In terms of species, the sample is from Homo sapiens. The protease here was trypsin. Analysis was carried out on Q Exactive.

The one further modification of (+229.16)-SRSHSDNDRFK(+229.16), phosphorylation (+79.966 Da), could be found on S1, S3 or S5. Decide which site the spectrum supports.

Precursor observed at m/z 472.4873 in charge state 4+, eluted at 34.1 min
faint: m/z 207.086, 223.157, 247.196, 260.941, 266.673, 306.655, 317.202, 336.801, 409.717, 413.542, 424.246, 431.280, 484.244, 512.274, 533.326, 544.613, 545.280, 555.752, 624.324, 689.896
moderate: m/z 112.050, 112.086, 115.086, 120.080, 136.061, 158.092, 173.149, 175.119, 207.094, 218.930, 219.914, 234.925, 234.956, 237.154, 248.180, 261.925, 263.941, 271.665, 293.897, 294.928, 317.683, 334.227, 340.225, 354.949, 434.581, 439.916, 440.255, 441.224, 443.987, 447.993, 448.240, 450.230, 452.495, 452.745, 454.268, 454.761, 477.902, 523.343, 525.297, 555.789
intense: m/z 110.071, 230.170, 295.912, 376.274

site: S3 | peptide: (+229.16)-SRS(+79.97)HSDNDRFK(+229.16). S3, not S1, is consistent with b2++ at 237.154 and b1 at 317.202. Checked against y7++ at 555.789 and y8++ at 624.324: S3 fits, no fit for S5.

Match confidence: 95%
Identified fragments:
110.071: imm. H
112.086: imm. R-NH3
120.080: imm. F
230.170: tag ion
237.154: b2++
271.665: b3-H3PO4++
317.202: b1
340.225: y3++
376.274: y1
441.224: b6-H3PO4++
447.993: parent-H3PO4++++
448.240: parent-H3PO4++++ iso1
454.761: y5++
512.274: y6++
523.343: y2
555.789: y7++
624.324: y8++